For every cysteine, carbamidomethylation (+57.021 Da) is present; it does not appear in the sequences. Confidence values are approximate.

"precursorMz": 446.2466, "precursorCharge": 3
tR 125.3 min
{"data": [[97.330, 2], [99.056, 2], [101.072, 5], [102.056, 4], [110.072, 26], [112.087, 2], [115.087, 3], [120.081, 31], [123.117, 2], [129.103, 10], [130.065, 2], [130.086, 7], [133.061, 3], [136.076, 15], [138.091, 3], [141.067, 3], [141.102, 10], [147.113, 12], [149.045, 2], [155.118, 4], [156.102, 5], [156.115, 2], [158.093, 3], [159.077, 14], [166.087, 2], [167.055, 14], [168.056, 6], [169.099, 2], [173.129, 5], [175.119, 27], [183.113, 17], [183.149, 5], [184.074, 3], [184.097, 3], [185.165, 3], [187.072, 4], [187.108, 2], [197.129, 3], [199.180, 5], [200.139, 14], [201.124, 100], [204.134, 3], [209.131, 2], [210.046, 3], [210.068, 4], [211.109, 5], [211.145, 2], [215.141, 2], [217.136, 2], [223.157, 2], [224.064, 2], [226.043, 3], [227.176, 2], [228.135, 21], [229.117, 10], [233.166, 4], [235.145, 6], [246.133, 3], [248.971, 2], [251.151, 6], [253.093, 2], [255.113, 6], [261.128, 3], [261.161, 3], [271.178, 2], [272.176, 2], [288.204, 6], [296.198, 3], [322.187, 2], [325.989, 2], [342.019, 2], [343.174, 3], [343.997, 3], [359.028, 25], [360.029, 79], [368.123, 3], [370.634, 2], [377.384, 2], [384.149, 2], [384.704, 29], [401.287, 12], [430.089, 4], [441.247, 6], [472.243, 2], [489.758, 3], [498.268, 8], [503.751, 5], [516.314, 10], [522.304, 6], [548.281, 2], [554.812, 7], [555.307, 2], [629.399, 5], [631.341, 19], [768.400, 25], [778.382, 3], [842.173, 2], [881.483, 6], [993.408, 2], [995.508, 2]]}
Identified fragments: 175.119 is y1, 288.204 is y2, 401.287 is y3, 516.314 is y4, 631.341 is y5, 768.400 is y6, 384.704 is y6 2+, 881.483 is y7, 441.247 is y7 2+, 498.268 is y8 2+, 554.812 is y9 2+, 229.117 is b2, 158.093 is y1-NH3, 271.178 is y2-NH3, 489.758 is y8-NH3 2+, 211.109 is b2-H2O, 201.124 is a2, 368.123 is internal-HDD, 110.072 is imm H, 112.087 is imm R-NH3
Peptide matches: {"DLLNIHDDLIR": 0.99}
Modified residues: none | Error: +2.5 ppm | Intensity explained: 40% | Bonds covered: 9 of 10 | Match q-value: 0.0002 | Protein's organism: Caenorhabditis elegans | Neutral mass: 1335.718 Da

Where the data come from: Species listed for the study: Caenorhabditis elegans and Homo sapiens. Protein digestion was performed with trypsin. Spectra were acquired by HCD fragmentation; the instrument was Q Exactive HF.